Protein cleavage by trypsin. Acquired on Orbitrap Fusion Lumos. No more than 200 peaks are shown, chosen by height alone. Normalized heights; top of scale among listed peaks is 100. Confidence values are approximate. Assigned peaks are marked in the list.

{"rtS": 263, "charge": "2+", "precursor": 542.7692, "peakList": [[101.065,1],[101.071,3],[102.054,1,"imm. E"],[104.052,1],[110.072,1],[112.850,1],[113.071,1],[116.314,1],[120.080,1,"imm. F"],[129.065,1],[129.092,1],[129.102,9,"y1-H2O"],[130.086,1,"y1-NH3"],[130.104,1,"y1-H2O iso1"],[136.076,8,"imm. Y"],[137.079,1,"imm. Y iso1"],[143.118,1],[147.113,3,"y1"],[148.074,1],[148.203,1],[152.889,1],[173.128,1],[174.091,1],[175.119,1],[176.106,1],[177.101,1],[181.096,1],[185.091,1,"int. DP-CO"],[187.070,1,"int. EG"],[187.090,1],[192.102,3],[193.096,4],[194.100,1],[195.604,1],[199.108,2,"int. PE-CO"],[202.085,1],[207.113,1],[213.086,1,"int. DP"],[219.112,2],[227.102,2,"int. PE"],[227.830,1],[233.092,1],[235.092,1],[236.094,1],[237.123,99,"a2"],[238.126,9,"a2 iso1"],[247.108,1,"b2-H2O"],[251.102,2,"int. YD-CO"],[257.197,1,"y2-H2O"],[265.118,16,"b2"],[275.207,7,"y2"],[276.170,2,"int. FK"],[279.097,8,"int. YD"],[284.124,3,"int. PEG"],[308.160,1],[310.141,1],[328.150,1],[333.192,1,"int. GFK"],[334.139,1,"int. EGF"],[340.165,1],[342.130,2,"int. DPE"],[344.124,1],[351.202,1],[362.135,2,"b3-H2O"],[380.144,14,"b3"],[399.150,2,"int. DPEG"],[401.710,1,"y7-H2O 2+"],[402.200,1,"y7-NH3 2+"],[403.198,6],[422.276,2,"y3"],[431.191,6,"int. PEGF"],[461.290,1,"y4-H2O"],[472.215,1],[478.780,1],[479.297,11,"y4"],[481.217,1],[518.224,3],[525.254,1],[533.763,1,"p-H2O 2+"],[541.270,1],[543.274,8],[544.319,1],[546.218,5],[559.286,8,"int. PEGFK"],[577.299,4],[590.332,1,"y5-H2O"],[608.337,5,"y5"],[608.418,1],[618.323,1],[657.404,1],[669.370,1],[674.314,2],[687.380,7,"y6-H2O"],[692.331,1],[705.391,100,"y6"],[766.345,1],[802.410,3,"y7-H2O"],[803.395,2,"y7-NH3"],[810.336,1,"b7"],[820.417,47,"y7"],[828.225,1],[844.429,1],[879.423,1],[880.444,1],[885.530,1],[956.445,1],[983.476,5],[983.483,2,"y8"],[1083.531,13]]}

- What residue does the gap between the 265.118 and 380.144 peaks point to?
  Observed 115.026, residue mass 115.027, matched to aspartate (D).

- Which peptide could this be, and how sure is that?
  TYDPEGFKK
Match probability: 99%

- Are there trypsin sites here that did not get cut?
  1, on the C-terminal side of K8.

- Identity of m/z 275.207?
  m/z: 275.207 | Ion: y2 | Description: the last 2 residues (KK), charge 1+